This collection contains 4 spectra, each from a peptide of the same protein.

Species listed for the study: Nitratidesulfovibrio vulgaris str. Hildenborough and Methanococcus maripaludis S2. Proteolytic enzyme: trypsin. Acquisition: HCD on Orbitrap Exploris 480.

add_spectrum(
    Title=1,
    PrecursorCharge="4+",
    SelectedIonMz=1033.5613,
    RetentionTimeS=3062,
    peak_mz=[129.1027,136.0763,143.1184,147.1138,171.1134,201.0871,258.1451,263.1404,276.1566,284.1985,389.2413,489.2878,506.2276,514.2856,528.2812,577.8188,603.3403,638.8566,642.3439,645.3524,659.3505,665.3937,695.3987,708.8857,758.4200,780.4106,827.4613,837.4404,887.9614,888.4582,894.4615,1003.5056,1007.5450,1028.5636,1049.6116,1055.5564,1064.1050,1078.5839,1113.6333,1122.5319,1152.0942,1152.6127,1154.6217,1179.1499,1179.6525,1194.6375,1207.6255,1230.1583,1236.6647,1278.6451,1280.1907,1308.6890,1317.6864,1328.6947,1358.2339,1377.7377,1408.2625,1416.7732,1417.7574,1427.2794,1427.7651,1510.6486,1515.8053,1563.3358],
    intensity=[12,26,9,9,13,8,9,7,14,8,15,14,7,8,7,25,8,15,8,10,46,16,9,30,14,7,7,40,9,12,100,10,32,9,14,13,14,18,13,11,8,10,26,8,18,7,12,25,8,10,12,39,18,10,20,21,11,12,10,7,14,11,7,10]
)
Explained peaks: 147.1138: y(1) +K, 276.1566: y(2) +E, 389.2413: y(3) +I, 665.3937: y(5) +YL, 780.4106: y(6) +D, 837.4404: y(7) +G, 894.4615: y(8) +G, 1007.5450: y(9) +L, 1078.5839: y(10) +A, 1207.6255: y(11) +E, 1278.6451: y(12) +A, 1377.7377: y(13) +V, 1028.5636: y(19)^2, 1064.1050: y(20)^2 +A, 1113.6333: y(21)^2 +V, 1179.1499: y(22)^2 +M, 1236.6647: y(23)^2 +D, 1280.1907: y(24)^2 +S, 1308.6890: y(25)^2 +G, 1358.2339: y(26)^2 +V, 171.1134: b(2) +AV, 284.1985: b(3) +L, 514.2856: b(5) +ET, 642.3439: b(6) +Q, 827.4613: b(8) +KG, 1055.5564: b(10) +PM, 528.2812: b(10)^2, 1154.6217: b(11) +V, 577.8188: b(11)^2, 1317.6864: b(12) +Y, 659.3505: b(12)^2, 1416.7732: b(13) +V, 708.8857: b(13)^2, 1515.8053: b(14) +V, 758.4200: b(14)^2, 887.9614: b(17)^2 +GSD, 1152.0942: b(22)^2, 1230.1583: b(23)^2 +R, 1427.2794: b(27)^2, 129.1027: y(1)-H2O, 258.1451: y(2)-H2O, 143.1184: a(2), 201.0871: internal AE, 263.1404: internal VY, 136.0763: immonium Y, 888.4582: b(17)^2+i, 1179.6525: y(22)^2+i
Call: AVLETQKGPMVYVVGSDMVANLRPVVVAEALGGDYLIEK (99%)

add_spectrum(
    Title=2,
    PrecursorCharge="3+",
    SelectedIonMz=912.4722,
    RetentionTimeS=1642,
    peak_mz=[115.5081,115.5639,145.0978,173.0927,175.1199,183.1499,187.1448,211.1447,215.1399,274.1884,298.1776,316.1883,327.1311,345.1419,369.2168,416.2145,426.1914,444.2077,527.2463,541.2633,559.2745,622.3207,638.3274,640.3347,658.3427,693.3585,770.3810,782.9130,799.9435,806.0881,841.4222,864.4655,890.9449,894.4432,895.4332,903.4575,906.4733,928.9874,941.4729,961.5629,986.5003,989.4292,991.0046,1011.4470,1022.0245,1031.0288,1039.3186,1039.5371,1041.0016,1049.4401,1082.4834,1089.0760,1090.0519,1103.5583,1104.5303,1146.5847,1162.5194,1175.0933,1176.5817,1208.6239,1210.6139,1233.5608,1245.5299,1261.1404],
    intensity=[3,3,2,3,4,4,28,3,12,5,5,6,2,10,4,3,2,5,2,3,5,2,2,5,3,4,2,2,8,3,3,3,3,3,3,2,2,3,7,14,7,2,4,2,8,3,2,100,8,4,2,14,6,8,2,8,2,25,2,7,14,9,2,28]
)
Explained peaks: 175.1199: y(1) +R, 274.1884: y(2) +V, 782.9130: y(14)^2, 890.9449: y(16)^2 +SE, 941.4729: y(17)^2 +T, 991.0046: y(18)^2 +V, 1039.5371: y(19)^2 +P, 1089.0760: y(20)^2 +V, 1146.5847: y(21)^2 +D, 1175.0933: y(22)^2 +G, 1210.6139: y(23)^2 +A, 1261.1404: y(24)^2 +T, 215.1399: b(2) +TI, 316.1883: b(3) +T, 559.2745: b(6) +AGD, 658.3427: b(7) +V, 1031.0288: y(19)-NH3^2, 298.1776: b(3)-H2O, 369.2168: b(4)-H2O, 541.2633: b(6)-H2O, 640.3347: b(7)-H2O, 187.1448: a(2), 906.4733: p-H2O^3, 145.0978: internal TA-CO, 173.0927: internal TA, 345.1419: internal TAGD
Call: TITAGDVPVTSEYVAQTAGSREVEVR (99%)
Likely co-fragmented peptide: MLPHPEDNDLAPLYADEEPATRPDPPITAVHAR, 4+, precursor 912.95. Ions: 961.5629: y(9), 1049.4401: b(9), 1162.5194: b(10), 1233.5608: b(11)

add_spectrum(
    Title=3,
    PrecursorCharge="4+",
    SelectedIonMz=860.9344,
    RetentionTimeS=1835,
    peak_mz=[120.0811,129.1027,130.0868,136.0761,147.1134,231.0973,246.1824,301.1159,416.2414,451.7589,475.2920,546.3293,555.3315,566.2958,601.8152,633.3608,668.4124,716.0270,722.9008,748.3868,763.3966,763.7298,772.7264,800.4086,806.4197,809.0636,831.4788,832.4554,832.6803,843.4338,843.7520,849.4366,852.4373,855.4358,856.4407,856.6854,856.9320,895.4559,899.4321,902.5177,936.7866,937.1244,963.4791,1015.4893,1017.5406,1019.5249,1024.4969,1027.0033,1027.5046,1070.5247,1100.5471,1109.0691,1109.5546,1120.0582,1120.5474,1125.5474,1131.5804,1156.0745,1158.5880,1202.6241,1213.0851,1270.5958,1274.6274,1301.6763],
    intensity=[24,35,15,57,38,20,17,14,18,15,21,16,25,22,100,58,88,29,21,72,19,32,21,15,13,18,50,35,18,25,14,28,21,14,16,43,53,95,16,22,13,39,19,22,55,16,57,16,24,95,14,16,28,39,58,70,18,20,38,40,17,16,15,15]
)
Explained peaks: 147.1134: y(1) +K, 246.1824: y(2) +V, 475.2920: y(5) +SAA, 546.3293: y(6) +A, 633.3608: y(7) +S, 748.3868: y(8) +D, 895.4559: y(9) +F, 1024.4969: y(10) +E, 1125.5474: y(11) +T, 1027.0033: y(19)^2, 1070.5247: y(20)^2 +S, 1120.0582: y(21)^2 +V, 555.3315: b(5), 668.4124: b(6) +L, 831.4788: b(7) +Y, 416.2414: b(7)^2, 902.5177: b(8) +A, 451.7589: b(8)^2, 1017.5406: b(9) +D, 1131.5804: b(10) +N, 566.2958: b(10)^2, 1202.6241: b(11) +A, 601.8152: b(11)^2, 1301.6763: b(12) +V, 716.0270: b(19)^3, 1109.0691: b(20)^2 +A, 1158.5880: b(21)^2 +V, 772.7264: b(21)^3, 806.4197: b(22)^3 +T, 849.4366: b(23)^3 +E, 936.7866: b(25)^3 +FD, 129.1027: y(1)-H2O, 130.0868: y(1)-NH3, 1100.5471: b(20)-NH3^2, 856.4407: p-H2O^4, 856.6854: p-NH3^4, 231.0973: internal TE, 301.1159: internal ADN, 120.0811: immonium F, 136.0761: immonium Y, 856.9320: p-NH3^4+i, 937.1244: b(25)^3+i, 1027.5046: y(19)^2+i
Call: DRVLALYADNAVSQKDRDDAVTEFDSASAAVK (99%)

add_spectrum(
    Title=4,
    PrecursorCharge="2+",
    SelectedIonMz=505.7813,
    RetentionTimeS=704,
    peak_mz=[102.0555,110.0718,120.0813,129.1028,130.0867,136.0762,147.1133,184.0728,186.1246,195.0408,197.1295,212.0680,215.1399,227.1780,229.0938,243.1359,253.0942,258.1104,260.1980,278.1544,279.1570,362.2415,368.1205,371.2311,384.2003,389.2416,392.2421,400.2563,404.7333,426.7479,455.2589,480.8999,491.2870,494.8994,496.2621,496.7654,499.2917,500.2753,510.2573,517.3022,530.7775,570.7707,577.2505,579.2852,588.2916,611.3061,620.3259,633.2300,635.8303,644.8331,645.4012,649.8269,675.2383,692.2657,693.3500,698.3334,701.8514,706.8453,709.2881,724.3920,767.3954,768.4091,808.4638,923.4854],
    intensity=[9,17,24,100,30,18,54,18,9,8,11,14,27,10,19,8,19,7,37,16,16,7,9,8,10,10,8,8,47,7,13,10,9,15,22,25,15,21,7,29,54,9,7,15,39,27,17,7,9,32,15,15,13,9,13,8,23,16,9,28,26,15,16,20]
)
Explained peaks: 147.1133: y(1) +K, 510.2573: y(4) +FTD, 611.3061: y(5) +T, 724.3920: y(6) +I, 426.7479: y(7)^2 +K, 455.2589: y(8)^2 +G, 400.2563: b(4), 129.1028: y(1)-H2O, 130.0867: y(1)-NH3, 120.0813: immonium F
Call: TGKITFTDK (99%)
Likely co-fragmented peptide: NNLDHDYKQELK, 3+, precursor 506.25. Ions: 229.0938: b(2), 260.1980: y(2), 389.2416: y(3), 517.3022: y(4), 709.2881: b(6), 808.4638: y(6), 923.4854: y(7)

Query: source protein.
Efflux transporter, RND family, MFP subunit (DVU_0060, Q72G03, Nitratidesulfovibrio vulgaris).

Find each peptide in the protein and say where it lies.
TITAGDVPVTSEYVAQTAGSREVEVR (45-70), DRVLALYADNAVSQKDRDDAVTEFDSASAAVK (128-159), TGKITFTDK (259-267), AVLETQKGPMVYVVGSDMVANLRPVVVAEALGGDYLIEK (314-352).

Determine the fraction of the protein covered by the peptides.
The covered part amounts to 106 of 394 residues (27%).